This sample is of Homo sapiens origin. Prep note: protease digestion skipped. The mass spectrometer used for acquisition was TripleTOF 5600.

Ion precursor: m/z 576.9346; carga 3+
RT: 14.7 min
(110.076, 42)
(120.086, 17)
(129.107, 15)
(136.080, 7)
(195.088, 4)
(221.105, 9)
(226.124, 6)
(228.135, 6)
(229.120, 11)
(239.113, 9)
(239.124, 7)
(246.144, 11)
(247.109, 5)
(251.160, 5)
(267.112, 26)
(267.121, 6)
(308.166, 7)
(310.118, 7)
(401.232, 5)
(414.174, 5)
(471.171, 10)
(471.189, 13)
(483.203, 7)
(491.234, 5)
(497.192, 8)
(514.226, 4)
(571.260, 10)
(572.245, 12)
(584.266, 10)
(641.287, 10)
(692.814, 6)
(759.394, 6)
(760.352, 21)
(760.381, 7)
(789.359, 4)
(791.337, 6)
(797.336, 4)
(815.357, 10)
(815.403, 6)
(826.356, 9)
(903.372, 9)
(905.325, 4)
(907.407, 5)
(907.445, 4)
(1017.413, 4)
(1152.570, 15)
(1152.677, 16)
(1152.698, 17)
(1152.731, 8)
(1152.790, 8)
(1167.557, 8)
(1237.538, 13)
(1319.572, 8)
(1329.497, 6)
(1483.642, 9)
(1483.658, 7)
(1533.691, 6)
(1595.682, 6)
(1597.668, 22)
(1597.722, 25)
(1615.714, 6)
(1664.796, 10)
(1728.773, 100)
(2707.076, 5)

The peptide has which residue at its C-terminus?
Leucine or isoleucine, L/I.

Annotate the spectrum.
* 228.135 = y2-18
* 229.120 = y2-17
* 239.113 = a2
* 246.144 = y2
* 267.112 = b2
* 414.174 = b3
* 483.203 = b4-18
* 571.260 = prec-17^3
* 572.245 = b5
* 692.814 = b12^2
* 815.357 = b7
* 1237.538 = b11
* 1483.658 = b13
* 1597.722 = b14

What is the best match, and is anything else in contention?
HEFSAKDIDGHM(ox)VNL
How sure: 0.99
Not ruled out: none